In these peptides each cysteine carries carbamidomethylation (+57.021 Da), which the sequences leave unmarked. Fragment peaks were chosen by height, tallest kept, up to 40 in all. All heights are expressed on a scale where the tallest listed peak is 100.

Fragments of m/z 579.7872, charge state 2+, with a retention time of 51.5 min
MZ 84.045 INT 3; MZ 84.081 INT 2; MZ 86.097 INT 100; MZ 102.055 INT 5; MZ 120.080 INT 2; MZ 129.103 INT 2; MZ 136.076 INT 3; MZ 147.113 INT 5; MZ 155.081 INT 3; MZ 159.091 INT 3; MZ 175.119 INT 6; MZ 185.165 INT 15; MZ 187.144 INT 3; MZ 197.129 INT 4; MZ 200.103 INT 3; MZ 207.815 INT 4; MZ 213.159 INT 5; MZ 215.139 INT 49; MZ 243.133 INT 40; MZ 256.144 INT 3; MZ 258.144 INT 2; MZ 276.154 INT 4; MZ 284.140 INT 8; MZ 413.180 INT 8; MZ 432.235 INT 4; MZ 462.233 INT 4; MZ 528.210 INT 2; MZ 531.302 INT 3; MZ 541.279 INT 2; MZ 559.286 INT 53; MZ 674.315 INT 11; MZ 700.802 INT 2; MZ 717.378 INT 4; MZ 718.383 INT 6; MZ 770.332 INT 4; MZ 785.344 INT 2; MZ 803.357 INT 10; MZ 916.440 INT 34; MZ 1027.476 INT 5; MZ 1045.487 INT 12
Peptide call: IELEDPWEK [high, 99%]
Modifications: none | Calculated mass: 1157.5605 Da | Precursor mass error: -0.5 ppm | Share of listed intensity explained: 83% | Backbone bonds with an ion: 8 of 8 | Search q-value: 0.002 | Organism: Amycolatopsis mediterranei | Observed mass: 1157.560 Da | Order not shown by the fragments: none
Identified fragments:
MZ 84.045 INT 3 <E-H2O immonium>; MZ 84.081 INT 2 <K-NH3 immonium>; MZ 86.097 INT 100 <L/I immonium>; MZ 102.055 INT 5 <E immonium>; MZ 120.080 INT 2 <unassigned>; MZ 129.103 INT 2 <y1-H2O>; MZ 136.076 INT 3 <unassigned>; MZ 147.113 INT 5 <y1>; MZ 155.081 INT 3 <unassigned>; MZ 159.091 INT 3 <W immonium>; MZ 175.119 INT 6 <unassigned>; MZ 185.165 INT 15 <unassigned>; MZ 187.144 INT 3 <unassigned>; MZ 197.129 INT 4 <unassigned>; MZ 200.103 INT 3 <unassigned>; MZ 207.815 INT 4 <unassigned>; MZ 213.159 INT 5 <unassigned>; MZ 215.139 INT 49 <a2>; MZ 243.133 INT 40 <b2>; MZ 256.144 INT 3 <internal-PW-CO>; MZ 258.144 INT 2 <y2-H2O>; MZ 276.154 INT 4 <y2>; MZ 284.140 INT 8 <internal-PW>; MZ 413.180 INT 8 <internal-PWE>; MZ 432.235 INT 4 <unassigned>; MZ 462.233 INT 4 <y3>; MZ 528.210 INT 2 <internal-EDPW>; MZ 531.302 INT 3 <unassigned>; MZ 541.279 INT 2 <y4-H2O>; MZ 559.286 INT 53 <y4>; MZ 674.315 INT 11 <y5>; MZ 700.802 INT 2 <unassigned>; MZ 717.378 INT 4 <unassigned>; MZ 718.383 INT 6 <unassigned>; MZ 770.332 INT 4 <unassigned>; MZ 785.344 INT 2 <y6-H2O>; MZ 803.357 INT 10 <y6>; MZ 916.440 INT 34 <y7>; MZ 1027.476 INT 5 <y8-H2O>; MZ 1045.487 INT 12 <y8>

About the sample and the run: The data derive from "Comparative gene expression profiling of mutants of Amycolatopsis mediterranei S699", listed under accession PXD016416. The sample analysed here came from Amycolatopsis mediterranei S699. Enzyme: trypsin. Run on Q Exactive.